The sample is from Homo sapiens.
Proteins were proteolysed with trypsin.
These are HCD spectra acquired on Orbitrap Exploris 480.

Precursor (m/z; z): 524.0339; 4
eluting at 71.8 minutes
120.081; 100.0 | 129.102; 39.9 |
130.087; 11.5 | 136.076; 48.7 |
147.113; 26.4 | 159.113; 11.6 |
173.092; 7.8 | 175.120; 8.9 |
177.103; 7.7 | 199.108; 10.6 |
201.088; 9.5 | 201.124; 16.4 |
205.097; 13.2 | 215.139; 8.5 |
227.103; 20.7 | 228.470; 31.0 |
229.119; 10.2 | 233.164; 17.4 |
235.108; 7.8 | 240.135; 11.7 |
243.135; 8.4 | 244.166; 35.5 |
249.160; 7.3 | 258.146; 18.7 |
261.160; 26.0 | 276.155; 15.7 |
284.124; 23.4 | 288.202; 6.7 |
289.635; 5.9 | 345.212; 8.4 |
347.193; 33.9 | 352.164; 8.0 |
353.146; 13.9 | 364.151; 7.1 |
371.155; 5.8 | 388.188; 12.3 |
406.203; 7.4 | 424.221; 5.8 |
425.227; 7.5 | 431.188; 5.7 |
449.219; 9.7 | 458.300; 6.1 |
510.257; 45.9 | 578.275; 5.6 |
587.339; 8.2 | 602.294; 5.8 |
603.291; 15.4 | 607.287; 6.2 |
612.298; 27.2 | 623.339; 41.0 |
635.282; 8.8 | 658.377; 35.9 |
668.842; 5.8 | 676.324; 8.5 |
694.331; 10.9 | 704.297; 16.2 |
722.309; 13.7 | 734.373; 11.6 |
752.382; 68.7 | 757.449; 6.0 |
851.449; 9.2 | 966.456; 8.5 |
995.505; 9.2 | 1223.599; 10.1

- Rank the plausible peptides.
  EKGLEHVTVDDLVAEITPK - very strong, 99%

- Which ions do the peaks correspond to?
  147.113 (y1) | 244.166 (y2) | 345.212 (y3) | 458.300 (y4) | 587.339 (y5) | 658.377 (y6) | 757.449 (y7) | 258.146 (b2) | 1223.599 (b11) | 612.298 (b11²⁺) | 668.842 (b12²⁺) | 129.102 (y1-H2O) | 130.087 (y1-NH3) | 240.135 (b2-H2O) | 603.291 (b11-H2O²⁺)
Probably mixed in: FGFPEGSVELYAEK, 3+, precursor 524.92. Ions: 205.097 (b2) | 276.155 (y2) | 347.193 (y3) | 352.164 (b3) | 449.219 (b4) | 510.257 (y4) | 623.339 (y5) | 635.282 (b6) | 752.382 (y6) | 851.449 (y7) | 995.505 (y9)